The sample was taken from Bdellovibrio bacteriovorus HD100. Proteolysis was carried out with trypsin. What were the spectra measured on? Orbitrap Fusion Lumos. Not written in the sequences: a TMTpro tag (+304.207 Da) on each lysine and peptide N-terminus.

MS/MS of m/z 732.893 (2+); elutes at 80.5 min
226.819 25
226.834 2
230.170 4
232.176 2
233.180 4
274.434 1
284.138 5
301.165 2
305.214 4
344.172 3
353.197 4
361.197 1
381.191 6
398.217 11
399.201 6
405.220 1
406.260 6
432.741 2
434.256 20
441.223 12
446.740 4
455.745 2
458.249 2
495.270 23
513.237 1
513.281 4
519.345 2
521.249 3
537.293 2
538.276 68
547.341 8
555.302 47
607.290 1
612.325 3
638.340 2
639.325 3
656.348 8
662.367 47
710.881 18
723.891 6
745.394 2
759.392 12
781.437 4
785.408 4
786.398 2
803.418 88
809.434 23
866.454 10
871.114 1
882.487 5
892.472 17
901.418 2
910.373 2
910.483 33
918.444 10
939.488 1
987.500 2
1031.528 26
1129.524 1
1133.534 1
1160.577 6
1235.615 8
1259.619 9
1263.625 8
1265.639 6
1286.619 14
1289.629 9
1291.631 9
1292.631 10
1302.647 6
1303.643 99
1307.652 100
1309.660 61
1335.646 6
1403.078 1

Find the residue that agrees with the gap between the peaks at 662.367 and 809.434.
The gap equals 147.067 and corresponds to phenylalanine (F), which has a residue mass of 147.068.

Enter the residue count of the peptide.
Residues: 9.

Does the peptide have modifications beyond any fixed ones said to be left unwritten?
None.

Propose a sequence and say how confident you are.
EIDFTPPWR
Reliability: 0.99
Not ruled out: none

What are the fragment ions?
y6 at 803.42 | y4-NH3 at 538.28 | b3 at 662.37 | y4 at 555.30 | b5 at 910.48 | y8 at 1031.53 | b4 at 809.43 | b1 at 434.26 | b5-H2O at 892.47 | y3-NH3 at 441.22 | y7 at 918.44 | b2 at 547.34 | y5 at 656.35 | a1 at 406.26 | parent-H2O(2+) at 723.89 | PPW internal at 381.19 | PW internal at 284.14 | a5 at 882.49 | tag ion at 305.21 | y6-H2O at 785.41 | a4 at 781.44 | y5-NH3 at 639.33 | y2-NH3 at 344.17 | y3 at 458.25 | a2 at 519.35 | y4-H2O at 537.29 | y7-NH3 at 901.42 | y5-H2O at 638.34 | y6-NH3 at 786.40 | y2 at 361.20

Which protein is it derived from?
Lysine--tRNA ligase (lysS, Q6MKP9), residues 319 to 327.